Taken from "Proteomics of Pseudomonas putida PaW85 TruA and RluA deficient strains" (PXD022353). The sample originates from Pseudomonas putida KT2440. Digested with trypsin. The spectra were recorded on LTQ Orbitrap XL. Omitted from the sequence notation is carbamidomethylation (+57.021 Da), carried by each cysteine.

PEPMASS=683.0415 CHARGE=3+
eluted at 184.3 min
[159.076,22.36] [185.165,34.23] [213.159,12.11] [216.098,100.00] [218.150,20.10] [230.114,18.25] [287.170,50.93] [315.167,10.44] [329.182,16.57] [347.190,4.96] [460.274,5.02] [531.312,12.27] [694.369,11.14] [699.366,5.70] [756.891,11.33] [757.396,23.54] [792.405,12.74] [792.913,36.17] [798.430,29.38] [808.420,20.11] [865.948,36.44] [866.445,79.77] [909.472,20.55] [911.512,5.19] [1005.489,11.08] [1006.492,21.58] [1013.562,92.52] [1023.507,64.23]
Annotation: 218.150 = y2+, 347.190 = y3+, 460.274 = y4+, 531.312 = y5+, 694.369 = y6+, 808.420 = y7+, 909.472 = y8+, 1023.507 = y9+, 213.159 = b2+, 798.430 = b8+, 911.512 = b9+, 329.182 = y3-H2O+, 1005.489 = y9-H2O+, 1006.492 = y9-NH3+, 185.165 = a2+
Sequence: VLTQVDAALINTNYALEAK
Estimated confidence: 0.99
Close rivals: none
PTMs: none
Calculated monoisotopic mass: 2046.0997 Da
Error: +1.4 ppm
Protein: Methionine ABC transporter, periplasmic binding protein (metQ, Q88RL7)
Organism: Pseudomonas putida
Observed mass: 2046.103 Da
Order taken from the database: V1-L2, T3-A8, A18-K19